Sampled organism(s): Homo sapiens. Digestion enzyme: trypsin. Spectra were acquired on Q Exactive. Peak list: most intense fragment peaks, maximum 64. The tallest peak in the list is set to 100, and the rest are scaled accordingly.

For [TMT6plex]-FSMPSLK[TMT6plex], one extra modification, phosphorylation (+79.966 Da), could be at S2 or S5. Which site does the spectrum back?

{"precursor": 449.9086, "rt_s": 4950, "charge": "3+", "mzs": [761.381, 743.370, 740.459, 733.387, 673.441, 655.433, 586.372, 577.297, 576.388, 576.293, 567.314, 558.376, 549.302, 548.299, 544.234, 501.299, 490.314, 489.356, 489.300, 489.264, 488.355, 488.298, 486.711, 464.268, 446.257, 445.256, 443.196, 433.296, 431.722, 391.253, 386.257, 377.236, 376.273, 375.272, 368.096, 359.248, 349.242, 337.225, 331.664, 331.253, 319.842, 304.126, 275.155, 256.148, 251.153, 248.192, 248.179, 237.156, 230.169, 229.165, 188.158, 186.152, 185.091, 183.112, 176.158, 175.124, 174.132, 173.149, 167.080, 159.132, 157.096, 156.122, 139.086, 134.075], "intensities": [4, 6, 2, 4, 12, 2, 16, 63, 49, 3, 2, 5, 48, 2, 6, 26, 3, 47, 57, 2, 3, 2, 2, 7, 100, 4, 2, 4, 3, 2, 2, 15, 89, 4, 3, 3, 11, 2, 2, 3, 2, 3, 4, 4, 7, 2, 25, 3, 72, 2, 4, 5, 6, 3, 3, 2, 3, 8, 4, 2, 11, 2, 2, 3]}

The site that agrees with b2 at 544.234, y3 at 576.388 and y4 at 673.441 is S2 and not S5. The modification resides on S2; written in full, [TMT6plex]-FS[Phospho]MPSLK[TMT6plex].

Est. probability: 99%
Marked peaks: 376.27 (y1) | 489.36 (y2) | 576.39 (y3) | 673.44 (y4) | 337.23 (y4^2) | 377.24 (b1) | 544.23 (b2) | 359.25 (y1-17) | 558.38 (y3-18) | 655.43 (y4-18) | 446.26 (b2-98) | 577.30 (b3-98) | 761.38 (b5-98) | 349.24 (a1) | 157.10 (internal PS-28) | 167.08 (internal PS-18) | 185.09 (internal PS) | 230.17 (tag ion)